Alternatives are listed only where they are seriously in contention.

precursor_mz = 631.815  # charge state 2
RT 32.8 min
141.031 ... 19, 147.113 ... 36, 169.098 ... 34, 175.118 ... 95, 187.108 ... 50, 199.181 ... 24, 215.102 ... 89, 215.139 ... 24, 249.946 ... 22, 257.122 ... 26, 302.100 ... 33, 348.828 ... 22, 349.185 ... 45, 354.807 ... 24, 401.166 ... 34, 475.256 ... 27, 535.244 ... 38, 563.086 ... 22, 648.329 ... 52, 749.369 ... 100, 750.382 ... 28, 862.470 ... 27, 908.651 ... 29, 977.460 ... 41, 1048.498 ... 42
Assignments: 175.118 [y1]; 349.185 [y3]; 535.244 [y5]; 648.329 [y6]; 749.369 [y7]; 862.470 [y8]; 215.102 [b2]; 401.166 [b4]; 187.108 [a2]; 215.139 [int IT]; 302.100 [int DAD]
Top hit: VDADITIADSSR [0.99]
PTMs: none
Molecular formula: C51H87N15O22
Calculated mass: 1261.6150 Da
Share of listed intensity explained: 60%
Backbone bonds with an ion: 7 of 11
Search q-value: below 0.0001
Precursor neutral mass: 1261.615 Da
Order taken from the database: V1-D2, A3-D4, A8-D9

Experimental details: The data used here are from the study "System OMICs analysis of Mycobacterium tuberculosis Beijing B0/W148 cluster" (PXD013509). The sample was taken from Mycobacterium tuberculosis. Enzyme used for proteolysis: trypsin. For these measurements the instrument was Q Exactive.